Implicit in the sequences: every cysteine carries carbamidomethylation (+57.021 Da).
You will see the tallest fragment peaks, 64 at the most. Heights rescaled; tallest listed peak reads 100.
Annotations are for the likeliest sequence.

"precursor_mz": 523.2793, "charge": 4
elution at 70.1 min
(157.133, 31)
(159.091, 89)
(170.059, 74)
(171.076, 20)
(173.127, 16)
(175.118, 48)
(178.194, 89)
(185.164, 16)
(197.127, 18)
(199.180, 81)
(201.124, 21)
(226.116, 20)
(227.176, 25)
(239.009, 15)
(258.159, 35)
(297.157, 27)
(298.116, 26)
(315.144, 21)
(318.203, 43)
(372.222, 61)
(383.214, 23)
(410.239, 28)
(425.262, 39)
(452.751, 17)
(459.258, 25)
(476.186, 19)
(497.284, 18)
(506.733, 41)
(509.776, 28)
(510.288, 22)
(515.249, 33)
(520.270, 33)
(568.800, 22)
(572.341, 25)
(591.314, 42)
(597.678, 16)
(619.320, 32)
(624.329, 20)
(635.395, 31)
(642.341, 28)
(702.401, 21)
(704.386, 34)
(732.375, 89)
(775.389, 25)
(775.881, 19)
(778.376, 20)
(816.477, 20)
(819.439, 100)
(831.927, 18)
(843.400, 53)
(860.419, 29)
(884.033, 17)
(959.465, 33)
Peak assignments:
  175.118 y1
  383.214 y3
  520.270 y4
  591.314 y5
  704.386 y6
  452.751 y8^2
  509.776 y9^2
  775.389 y14^2
  831.927 y15^2
  959.465 b9
  410.239 b4-H2O
  157.133 a2
Candidate sequences:
- LADKLSTDDLNSLIAHAHR: high
Elemental formula: C89H148N28O30
Theoretical neutral mass: 2089.0916 Da
Intensity explained: 20%
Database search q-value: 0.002
Organism: Homo sapiens
Measured neutral mass: 2089.088 Da
Termini: one end was not made by the enzyme

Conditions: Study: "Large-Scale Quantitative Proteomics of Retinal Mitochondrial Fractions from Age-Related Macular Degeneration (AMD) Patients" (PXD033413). The biological source of the sample is Homo sapiens. Recorded for this sample: material: retinal pigment epithelium, organelle-enriched fraction; clinical group: early AMD (Minnesota Grading System stage 2). Protease: trypsin. MS used: Orbitrap Fusion Lumos.